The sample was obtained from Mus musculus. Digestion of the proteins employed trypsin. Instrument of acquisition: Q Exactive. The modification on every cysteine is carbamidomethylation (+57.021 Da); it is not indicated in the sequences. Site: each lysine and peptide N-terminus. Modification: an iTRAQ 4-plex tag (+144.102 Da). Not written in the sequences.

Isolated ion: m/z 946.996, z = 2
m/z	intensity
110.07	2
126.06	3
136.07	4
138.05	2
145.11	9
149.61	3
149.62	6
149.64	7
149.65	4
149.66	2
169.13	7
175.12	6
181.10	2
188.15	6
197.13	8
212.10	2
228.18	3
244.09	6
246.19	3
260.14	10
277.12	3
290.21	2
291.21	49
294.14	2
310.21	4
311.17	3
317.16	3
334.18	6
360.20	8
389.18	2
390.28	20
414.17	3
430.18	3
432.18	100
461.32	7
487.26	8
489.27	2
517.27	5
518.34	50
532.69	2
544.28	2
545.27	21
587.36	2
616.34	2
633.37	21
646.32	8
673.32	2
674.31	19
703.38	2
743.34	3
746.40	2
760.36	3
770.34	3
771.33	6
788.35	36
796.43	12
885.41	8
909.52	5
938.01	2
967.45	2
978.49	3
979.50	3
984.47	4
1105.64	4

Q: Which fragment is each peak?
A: y1 +K 291.21, y2 +V 390.28, y3 +A 461.32, y4 +G 518.34, y5 +N[Deamidated] 633.37, y6 +Y 796.43, y7 +L 909.52, y9 +PV 1105.64, b1 +D 260.14, b2 +G 317.16, b3 +D 432.18, b4 +L 545.27, b5 +E 674.31, b6 +N 788.35, b7 +P 885.41, b8 +V 984.47, y5-NH3 616.34, b3-H2O 414.17, b6-H2O 770.34, b6-NH3 771.33, b8-NH3 967.45, a4 517.27, a5 646.32, a6 760.36, int. PV-CO 169.13, int. PV 197.13, int. NP 212.10, int. EN 244.09, int. PVL 310.21, int. NPV 311.17, immonium Y 136.07, whole tag 145.11

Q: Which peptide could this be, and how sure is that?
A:
1. DGDLENPVLYN[Deamidated]GAVK	99%